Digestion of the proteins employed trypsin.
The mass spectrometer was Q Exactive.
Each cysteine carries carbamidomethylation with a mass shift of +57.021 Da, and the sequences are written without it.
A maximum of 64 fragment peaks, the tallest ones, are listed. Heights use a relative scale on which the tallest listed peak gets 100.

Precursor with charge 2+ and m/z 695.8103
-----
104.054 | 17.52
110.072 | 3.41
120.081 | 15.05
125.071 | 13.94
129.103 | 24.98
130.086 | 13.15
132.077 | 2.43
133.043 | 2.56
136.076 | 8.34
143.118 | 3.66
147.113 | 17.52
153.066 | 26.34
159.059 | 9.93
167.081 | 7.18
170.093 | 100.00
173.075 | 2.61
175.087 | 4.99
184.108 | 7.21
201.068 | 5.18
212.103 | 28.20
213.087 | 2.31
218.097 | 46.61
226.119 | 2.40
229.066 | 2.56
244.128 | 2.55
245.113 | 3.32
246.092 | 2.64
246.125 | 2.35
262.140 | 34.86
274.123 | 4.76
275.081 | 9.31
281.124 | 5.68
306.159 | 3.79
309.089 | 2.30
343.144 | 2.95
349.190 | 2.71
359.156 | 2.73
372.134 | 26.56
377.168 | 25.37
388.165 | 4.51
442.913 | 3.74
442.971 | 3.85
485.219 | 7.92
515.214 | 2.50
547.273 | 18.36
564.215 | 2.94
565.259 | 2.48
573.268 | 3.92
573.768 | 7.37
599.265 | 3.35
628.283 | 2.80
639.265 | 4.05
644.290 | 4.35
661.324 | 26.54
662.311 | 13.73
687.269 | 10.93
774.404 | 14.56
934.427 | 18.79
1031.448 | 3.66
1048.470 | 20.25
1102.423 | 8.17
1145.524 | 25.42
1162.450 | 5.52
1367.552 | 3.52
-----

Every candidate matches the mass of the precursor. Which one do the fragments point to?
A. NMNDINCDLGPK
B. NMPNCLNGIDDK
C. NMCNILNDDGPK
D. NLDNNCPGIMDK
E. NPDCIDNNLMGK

NMPNCLNGIDDK, listed as B.

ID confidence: almost certain, 99%
Explained peaks: 218.097 is a2, 262.140 is y2, 212.103 is PN internal, 372.134 is PNC internal, 661.324 is y6, 1145.524 is y10, 377.168 is y3, 129.103 is y1-H2O, 1048.470 is y9, 934.427 is y8, 547.273 is y5, 104.054 is Imm-M, 147.113 is y1, 774.404 is y7, 130.086 is y1-NH3, 275.081 is NC internal, 485.219 is PNCL internal, 184.108 is PN-CO internal, 274.123 is CL internal, 388.165 is NCL internal, 644.290 is y6-NH3, 573.268 is y10++, 1031.448 is y9-NH3, 599.265 is PNCLN internal, 245.113 is y2-NH3, 343.144 is b3, 359.156 is y3-H2O, 246.092 is b2, 133.043 is Imm-C(cam), 229.066 is b2-NH3, 244.128 is y2-H2O, 246.125 is CL-CO internal